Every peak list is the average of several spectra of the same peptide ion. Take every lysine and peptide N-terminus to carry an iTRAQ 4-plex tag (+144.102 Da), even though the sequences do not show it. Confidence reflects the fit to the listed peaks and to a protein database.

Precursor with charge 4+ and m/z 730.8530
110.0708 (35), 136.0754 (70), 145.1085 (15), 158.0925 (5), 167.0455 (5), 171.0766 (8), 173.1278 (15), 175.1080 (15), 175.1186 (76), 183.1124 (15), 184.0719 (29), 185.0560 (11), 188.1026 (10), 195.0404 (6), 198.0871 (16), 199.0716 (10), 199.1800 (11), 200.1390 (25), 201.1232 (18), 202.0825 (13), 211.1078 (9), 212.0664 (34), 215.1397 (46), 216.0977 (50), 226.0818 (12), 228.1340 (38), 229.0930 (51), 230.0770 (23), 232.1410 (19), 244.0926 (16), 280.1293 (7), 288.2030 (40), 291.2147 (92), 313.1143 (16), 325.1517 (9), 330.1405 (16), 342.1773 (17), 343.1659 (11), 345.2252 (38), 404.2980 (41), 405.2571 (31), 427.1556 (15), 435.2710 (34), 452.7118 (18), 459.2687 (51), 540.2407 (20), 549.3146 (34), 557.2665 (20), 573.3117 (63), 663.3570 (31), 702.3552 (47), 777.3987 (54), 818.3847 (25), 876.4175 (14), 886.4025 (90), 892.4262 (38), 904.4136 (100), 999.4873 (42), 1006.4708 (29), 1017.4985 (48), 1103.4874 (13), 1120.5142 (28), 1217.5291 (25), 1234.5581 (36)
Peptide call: SINNEDSLINTNNLNNNDNNNFLR (prob. 99%)
PTMs: only the fixed ones; Elemental formula: C116[13C]3H190N39[15N]O46; Backbone bonds with an ion: 17 of 23; Residues whose order the peaks leave open: D6-S7, I9-L14
Peak labels: b7 904.4136, b7-H2O 886.4025, y1 175.1186, b4 573.3117, y6 777.3987, internal NN 229.0930, b3 459.2687, internal NT 216.0977, b8 1017.4985, b5 702.3552, b8-H2O 999.4873, y2 288.2030, internal IN 228.1340, b2 345.2252, y7 892.4262, y10 1234.5581, y3 435.2710, y4 549.3146, y5 663.3570, y8 1006.4708, y9 1120.5142, y10-NH3 1217.5291, internal IN-CO 200.1390, internal ND 230.0770, b1 232.1410, internal SL 201.1232, internal INN 342.1773, internal NTN 330.1405, internal NT-H2O 198.0871, internal NE 244.0926, internal SL-CO 173.1278, internal SL-H2O 183.1124, cleaved tag 145.1085, a7 876.4175, internal ND-CO 202.0825, y9-NH3 1103.4874, internal NE-H2O 226.0818, internal NT-CO 188.1026, y1-NH3 158.0925

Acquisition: In terms of species, the sample is from Plasmodium falciparum. Fragmentation was done with HCD.